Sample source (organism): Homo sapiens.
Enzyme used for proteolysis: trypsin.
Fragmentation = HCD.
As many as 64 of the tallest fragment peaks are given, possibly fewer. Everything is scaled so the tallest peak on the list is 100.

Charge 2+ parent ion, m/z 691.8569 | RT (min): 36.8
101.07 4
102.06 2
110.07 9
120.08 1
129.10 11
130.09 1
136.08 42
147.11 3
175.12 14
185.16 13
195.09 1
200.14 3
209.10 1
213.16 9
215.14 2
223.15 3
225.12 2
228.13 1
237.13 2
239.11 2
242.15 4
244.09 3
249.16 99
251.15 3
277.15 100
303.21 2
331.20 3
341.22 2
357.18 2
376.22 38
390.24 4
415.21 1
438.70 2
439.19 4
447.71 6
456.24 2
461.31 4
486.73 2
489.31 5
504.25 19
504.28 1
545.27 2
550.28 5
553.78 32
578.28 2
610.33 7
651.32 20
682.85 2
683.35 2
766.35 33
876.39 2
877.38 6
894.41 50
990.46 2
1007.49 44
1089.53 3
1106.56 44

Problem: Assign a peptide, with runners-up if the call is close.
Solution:
* YIVLQDTC[+57.0215]SKR (confident)

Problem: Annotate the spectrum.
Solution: Imm-Q at 101.07; Imm-Y at 136.08; y1 at 175.12; internal-IV-CO at 185.16; internal-IV at 213.16; internal-LQ at 242.15; internal-QD at 244.09; a2 at 249.16; b2 at 277.15; y2 at 303.21; internal-VLQ at 341.22; internal-LQD at 357.18; b3 at 376.22; y3 at 390.24; y7-H2O 2+ at 438.70; y7-NH3 2+ at 439.19; y7 2+ at 447.71; internal-VLQD at 456.24; a4 at 461.31; b4 at 489.31; y8 2+ at 504.25; y9-NH3 2+ at 545.27; y4 at 550.28; y9 2+ at 553.78; y10 2+ at 610.33; y5 at 651.32; precursor-H2O 2+ at 682.85; precursor-NH3 2+ at 683.35; y6 at 766.35; y7-H2O at 876.39; y7-NH3 at 877.38; y7 at 894.41; y8-NH3 at 990.46; y8 at 1007.49; y9-NH3 at 1089.53; y9 at 1106.56